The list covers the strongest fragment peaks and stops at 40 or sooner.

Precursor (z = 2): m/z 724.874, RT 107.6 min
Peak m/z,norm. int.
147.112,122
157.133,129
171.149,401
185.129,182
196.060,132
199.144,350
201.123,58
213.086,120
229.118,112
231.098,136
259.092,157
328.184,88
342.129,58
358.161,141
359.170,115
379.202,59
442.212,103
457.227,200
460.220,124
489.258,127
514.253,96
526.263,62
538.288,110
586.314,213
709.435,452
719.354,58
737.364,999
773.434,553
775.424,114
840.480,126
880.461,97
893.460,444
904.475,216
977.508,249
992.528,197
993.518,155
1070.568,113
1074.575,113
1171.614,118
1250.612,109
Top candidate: VVEEVGVPNFTMK
Conf.: 99%
Close rivals: none
Mods: none | Monoisotopic mass: 1447.7381 Da | Matched intensity: 57% | Bond coverage: 9 of 12 | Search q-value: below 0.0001 | Source protein: Vitamin B12-dependent ribonucleotide reductase (nrdJ, Q6MNP6) | Residues: 725-737 | Organism: Bdellovibrio bacteriovorus | Neutral mass: 1447.733 Da
Fragment matches: 147.11 y1, 379.20 y3, 526.26 y4, 737.36 y6, 893.46 y8, 992.53 y9, 1250.61 y11, 199.14 b2, 328.18 b3, 457.23 b4, 1070.57 b10, 1171.61 b11, 719.35 y6-H2O, 538.29 b5-H2O, 171.15 a2, 201.12 internal VE-CO, 229.12 internal VE, 231.10 internal EE-CO, 259.09 internal EE, 358.16 internal VEE, 359.17 internal PNF, 460.22 internal PNFT

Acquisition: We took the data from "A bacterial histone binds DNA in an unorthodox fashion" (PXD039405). Experimental condition: organism: Bdellovibrio bacteriovorus; material: cells; extract: whole cell extract; method: Q Exactive, HCD, 120 min gradient. Protein cleavage by trypsin. Fragmentation type: HCD.